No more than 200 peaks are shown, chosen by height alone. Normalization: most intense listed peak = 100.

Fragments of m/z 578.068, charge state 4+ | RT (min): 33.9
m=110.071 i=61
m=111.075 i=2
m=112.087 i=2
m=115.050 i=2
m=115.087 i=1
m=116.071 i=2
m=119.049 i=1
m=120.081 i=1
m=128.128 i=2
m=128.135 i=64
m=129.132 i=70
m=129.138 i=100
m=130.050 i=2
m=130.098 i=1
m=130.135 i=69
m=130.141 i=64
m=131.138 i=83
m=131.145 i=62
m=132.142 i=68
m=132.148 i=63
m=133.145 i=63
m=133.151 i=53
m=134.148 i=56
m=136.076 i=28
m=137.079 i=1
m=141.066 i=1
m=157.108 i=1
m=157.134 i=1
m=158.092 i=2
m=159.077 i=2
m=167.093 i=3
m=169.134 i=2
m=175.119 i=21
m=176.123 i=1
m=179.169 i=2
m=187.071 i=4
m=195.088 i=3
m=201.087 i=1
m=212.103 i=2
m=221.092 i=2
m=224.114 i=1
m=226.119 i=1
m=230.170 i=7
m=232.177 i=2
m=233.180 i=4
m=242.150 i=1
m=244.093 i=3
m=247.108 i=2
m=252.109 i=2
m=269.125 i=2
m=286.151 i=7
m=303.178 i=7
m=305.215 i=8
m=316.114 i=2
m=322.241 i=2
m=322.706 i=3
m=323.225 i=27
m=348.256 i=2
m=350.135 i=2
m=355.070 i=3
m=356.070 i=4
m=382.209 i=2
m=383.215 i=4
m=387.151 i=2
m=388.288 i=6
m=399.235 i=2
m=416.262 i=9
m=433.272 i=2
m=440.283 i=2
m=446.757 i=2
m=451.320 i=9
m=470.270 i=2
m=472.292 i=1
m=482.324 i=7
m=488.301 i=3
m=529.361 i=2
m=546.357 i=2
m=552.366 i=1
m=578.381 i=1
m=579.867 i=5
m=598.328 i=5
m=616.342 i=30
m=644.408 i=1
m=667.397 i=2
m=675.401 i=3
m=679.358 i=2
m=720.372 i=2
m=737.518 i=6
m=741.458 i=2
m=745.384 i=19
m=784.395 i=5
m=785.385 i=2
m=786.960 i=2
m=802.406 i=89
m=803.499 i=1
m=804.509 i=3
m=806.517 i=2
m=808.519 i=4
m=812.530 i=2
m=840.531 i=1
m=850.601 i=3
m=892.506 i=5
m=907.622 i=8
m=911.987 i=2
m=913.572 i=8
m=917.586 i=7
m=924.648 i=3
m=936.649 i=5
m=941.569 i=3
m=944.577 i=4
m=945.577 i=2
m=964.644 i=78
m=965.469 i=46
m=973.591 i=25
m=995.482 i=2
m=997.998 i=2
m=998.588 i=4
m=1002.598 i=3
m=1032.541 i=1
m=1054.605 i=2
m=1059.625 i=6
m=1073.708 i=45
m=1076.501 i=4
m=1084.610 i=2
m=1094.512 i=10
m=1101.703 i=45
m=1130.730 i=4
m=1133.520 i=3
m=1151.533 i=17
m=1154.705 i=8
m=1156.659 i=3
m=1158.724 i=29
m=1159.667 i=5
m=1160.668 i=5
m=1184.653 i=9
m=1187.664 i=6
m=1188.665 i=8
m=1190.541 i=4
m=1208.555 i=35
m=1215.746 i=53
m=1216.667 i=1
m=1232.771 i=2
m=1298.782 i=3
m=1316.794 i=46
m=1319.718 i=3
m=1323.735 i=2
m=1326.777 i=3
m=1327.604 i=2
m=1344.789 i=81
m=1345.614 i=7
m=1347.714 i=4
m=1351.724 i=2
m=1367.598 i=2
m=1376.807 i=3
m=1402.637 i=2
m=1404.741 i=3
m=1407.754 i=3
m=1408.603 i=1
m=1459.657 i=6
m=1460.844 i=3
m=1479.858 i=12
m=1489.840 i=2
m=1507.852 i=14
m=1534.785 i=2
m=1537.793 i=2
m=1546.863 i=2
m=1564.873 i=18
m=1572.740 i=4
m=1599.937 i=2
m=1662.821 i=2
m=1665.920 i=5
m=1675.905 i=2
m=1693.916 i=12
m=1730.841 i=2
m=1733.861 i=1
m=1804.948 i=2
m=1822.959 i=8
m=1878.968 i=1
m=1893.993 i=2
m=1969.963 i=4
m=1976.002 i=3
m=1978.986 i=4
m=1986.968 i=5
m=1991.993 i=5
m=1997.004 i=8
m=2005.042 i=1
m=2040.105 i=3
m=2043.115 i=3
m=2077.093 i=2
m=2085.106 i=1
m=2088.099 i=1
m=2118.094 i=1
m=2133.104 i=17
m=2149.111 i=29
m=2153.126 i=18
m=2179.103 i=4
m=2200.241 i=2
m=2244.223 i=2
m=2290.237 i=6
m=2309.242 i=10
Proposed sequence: [TMTpro]-K[TMTpro]IGGHGGEYGEEALQR, 0.99
Mods: a TMTpro tag on the N-terminus and a TMTpro tag on K1
Formula: C88[13C]14H163N25[15N]4O31
Bonds covered: 15 of 15
Measured neutral mass: 2308.243 Da
Residues the ladder does not order: none
Identified fragments: y1 +R (175.119), y2 +Q (303.178), y3 +L (416.262), y5 +EA (616.342), y6 +E (745.384), y7 +G (802.406), y8 +Y (965.469), y9 +E (1094.512), y10 +G (1151.533), y11 +G (1208.555), y12 +H (1345.614), y13 +G (1402.637), y14 +G (1459.657), y15 +I (1572.740), b1 +[TMTpro]-K[TMTpro] (737.518), b2 +I (850.601), b3 +G (907.622), b4 +G (964.644), b5 +H (1101.703), b6 +G (1158.724), b6++ (579.867), b7 +G (1215.746), b8 +E (1344.789), b9 +Y (1507.852), b10 +G (1564.873), b11 +E (1693.916), b12 +E (1822.959), b12++ (911.987), b13 +A (1893.993), y1-H2O (157.108), y1-NH3 (158.092), y2-NH3 (286.151), y3-NH3 (399.235), y4-NH3 (470.270), y5-H2O (598.328), y7-H2O (784.395), y7-NH3 (785.385), y9-H2O (1076.501), y10-H2O (1133.520), y11-H2O (1190.541), y12-H2O (1327.604), b8-H2O (1326.777), b9-H2O (1489.840), b10-H2O (1546.863), b11-H2O (1675.905), b12-H2O (1804.948), a4 (936.649), a5 (1073.708), a6 (1130.730), a8 (1316.794), a9 (1479.858), a11 (1665.920), precursor (2309.242), internal GG (115.050), internal GE-CO (159.077), internal GH-CO (167.093), internal GE (187.071), internal GH (195.088), internal EA (201.087), internal YG (221.092), internal LQ (242.150), internal GGE (244.093), internal GGH (252.109), internal GEE (316.114), internal GEY (350.135), internal GEEA (387.151), imm(H) (110.071), imm(R-NH3) (112.087), imm(Y) (136.076), tag ion (305.215), tag reporter (128.128), tag reporter (128.135), tag reporter (129.132), tag reporter (129.138), tag reporter (130.135), tag reporter (130.141), tag reporter (131.138), tag reporter (131.145), tag reporter (132.142), tag reporter (132.148), tag reporter (133.145), tag reporter (133.151), tag reporter (134.148), imm(H) isotope (111.075), imm(Y) isotope (137.079), y1 isotope (176.123)

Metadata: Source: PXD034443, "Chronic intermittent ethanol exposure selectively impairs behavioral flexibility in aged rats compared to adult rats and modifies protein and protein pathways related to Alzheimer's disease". Sample species: Rattus norvegicus. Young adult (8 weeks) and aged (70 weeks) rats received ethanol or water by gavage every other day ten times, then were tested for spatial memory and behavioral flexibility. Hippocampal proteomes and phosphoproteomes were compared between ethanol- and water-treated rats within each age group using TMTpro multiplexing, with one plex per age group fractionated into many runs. The sample: material: hippocampus; time: aged (70 weeks old at start); tmt mix: ethanol gavage and water gavage rats; fraction: 3. Protease used: trypsin. Instrument: Q Exactive HF.